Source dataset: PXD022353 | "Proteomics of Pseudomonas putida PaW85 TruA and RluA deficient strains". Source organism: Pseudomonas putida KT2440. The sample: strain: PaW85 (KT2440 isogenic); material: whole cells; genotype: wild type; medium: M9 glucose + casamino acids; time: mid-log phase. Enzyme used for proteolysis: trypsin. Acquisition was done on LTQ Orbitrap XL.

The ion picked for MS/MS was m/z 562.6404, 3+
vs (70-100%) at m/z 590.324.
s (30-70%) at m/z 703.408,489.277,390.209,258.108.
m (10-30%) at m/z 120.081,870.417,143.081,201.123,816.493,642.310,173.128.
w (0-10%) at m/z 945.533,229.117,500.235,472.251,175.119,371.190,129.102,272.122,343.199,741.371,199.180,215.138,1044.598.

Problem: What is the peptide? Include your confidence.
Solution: AADLN(+0.98)GVVEILTVTNR (strong)

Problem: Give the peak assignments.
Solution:
y1 +R	175.119
y3 +TN	390.209
y4 +V	489.277
y5 +T	590.324
y6 +L	703.408
y7 +I	816.493
y8 +E	945.533
y9 +V	1044.598
b2 +AA	143.081
b3 +D	258.108
b4 +L	371.190
b7 +N(+0.98)GV	642.310
b8 +V	741.371
b9 +E	870.417
y4-NH3	472.251
y6-H2O++	343.199
int. TV-CO	173.128
int. TV	201.123
int. LT	215.138
int. DL	229.117
int. N(+0.98)GV	272.122